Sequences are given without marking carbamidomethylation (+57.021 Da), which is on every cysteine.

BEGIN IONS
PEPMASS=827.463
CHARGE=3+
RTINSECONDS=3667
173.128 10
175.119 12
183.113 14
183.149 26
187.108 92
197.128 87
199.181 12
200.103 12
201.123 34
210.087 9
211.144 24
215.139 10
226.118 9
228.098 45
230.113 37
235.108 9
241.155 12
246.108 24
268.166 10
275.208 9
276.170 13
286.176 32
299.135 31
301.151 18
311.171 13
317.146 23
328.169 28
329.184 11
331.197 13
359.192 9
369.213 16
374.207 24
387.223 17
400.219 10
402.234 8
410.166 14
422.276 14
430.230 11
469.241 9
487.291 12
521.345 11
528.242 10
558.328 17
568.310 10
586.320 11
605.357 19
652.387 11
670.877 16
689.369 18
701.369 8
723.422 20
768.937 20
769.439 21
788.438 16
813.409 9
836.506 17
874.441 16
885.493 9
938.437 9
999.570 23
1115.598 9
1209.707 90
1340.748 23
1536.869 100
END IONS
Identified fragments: 275.208 (y2), 422.276 (y3), 521.345 (y4), 652.387 (y5), 723.422 (y6), 836.506 (y7), 999.570 (y8), 1209.707 (y10), 605.357 (y10²⁺), 1340.748 (y11), 670.877 (y11²⁺), 1536.869 (y13), 768.937 (y13²⁺), 187.108 (b2), 286.176 (b3), 387.223 (b4), 586.320 (b6), 268.166 (b3-H2O), 369.213 (b4-H2O), 568.310 (b6-H2O), 813.409 (b9-H2O), 558.328 (a6), 173.128 (internal VT-CO), 183.113 (internal VT-H2O), 183.149 (internal IP-CO), 197.128 (internal PV), 200.103 (internal QA), 201.123 (internal VT), 211.144 (internal IP), 228.098 (internal ASS-H2O), 230.113 (internal TQ), 246.108 (internal ASS), 276.170 (internal FK), 301.151 (internal TQA), 311.171 (internal VTQ-H2O), 317.146 (internal ASSA), 328.169 (internal PVM), 329.184 (internal VTQ), 359.192 (internal SSAI), 374.207 (internal PLY), 400.219 (internal VTQA), 487.291 (internal PLYI), 689.369 (internal PLYIAM), 701.369 (internal PVMPLY), 769.439 (y13²⁺+i)
Suggested sequence: SVVTQASSAIPVMPLYIAMVFKK
Confidence: 99%
Next best: n/a
Elemental formula: C115H190N26O30S2
Explained intensity: 83%
Bond coverage: 14 of 22
Organism: Aliivibrio salmonicida
Observed mass: 2479.367 Da

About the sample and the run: Species: Aliivibrio salmonicida LFI1238. Experimental condition: strain: LFI1238; medium: minimal medium with 1% beta-chitin as sole carbon source; time: mid-exponential phase. The protease used was trypsin. Data were collected with HCD fragmentation on Q Exactive.